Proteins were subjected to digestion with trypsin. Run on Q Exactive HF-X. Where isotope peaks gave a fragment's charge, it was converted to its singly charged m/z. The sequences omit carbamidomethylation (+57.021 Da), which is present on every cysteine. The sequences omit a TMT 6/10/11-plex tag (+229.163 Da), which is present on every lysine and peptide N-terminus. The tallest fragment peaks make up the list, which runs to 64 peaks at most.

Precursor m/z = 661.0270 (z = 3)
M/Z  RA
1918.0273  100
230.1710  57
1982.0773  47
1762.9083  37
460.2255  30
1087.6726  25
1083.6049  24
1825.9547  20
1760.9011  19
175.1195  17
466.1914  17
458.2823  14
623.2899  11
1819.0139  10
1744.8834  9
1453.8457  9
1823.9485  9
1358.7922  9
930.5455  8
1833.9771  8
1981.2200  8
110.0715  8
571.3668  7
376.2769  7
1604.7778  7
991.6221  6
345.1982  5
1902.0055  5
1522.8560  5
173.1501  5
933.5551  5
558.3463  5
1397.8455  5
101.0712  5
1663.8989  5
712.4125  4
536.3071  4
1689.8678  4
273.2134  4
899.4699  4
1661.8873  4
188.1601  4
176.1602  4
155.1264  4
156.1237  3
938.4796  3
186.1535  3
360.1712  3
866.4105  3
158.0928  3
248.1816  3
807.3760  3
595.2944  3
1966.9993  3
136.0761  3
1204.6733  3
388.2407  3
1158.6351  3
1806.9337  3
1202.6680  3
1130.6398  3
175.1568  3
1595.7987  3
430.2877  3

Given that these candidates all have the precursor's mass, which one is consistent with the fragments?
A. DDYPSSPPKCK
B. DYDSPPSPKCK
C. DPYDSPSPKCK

Option A. The b and y ion matches total 8 for A, 6 for B and 4 for C.

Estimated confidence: confident
Identified fragments: 230.1710 whole tag; 460.2255 b2; 1087.6726 y5; 623.2899 b3; 1358.7922 y8; 376.2769 y1; 345.1982 b1; 536.3071 y2; 807.3760 b5; 595.2944 a3; 136.0761 imm Y